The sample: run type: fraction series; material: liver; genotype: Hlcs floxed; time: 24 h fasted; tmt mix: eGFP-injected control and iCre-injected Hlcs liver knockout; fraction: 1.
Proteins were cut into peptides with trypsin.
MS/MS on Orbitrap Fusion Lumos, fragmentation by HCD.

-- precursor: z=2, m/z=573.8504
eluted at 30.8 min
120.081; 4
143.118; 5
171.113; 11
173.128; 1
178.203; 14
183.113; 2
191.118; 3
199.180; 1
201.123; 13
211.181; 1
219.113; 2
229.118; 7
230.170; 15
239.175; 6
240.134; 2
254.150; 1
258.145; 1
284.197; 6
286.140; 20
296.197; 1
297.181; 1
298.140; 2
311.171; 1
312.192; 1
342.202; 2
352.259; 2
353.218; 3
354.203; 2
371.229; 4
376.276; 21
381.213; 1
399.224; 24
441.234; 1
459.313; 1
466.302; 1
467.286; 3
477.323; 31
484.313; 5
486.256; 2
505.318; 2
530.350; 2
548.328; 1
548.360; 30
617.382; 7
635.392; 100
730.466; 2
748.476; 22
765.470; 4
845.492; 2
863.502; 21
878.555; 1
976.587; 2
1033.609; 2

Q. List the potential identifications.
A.
- LGLDISATK[TMT6plex] | confident

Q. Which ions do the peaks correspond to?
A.
* 376.276 = y1
* 477.323 = y2
* 548.360 = y3
* 635.392 = y4
* 748.476 = y5
* 863.502 = y6
* 976.587 = y7
* 1033.609 = y8
* 171.113 = b2
* 284.197 = b3
* 399.224 = b4
* 459.313 = y2-H2O
* 530.350 = y3-H2O
* 617.382 = y4-H2O
* 730.466 = y5-H2O
* 845.492 = y6-H2O
* 381.213 = b4-H2O
* 143.118 = a2
* 371.229 = a4
* 173.128 = int. IS-CO
* 183.113 = int. IS-H2O
* 201.123 = int. IS
* 229.118 = int. LD
* 286.140 = int. GLD
* 342.202 = int. LDI
* 230.170 = cleaved tag

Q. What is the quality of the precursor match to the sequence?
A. +0.3 ppm, based on a calculated m/z of 573.8502.

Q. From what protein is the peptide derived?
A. Phenylalanine--tRNA ligase beta subunit (Farsb, Q9WUA2), residues 427 to 435.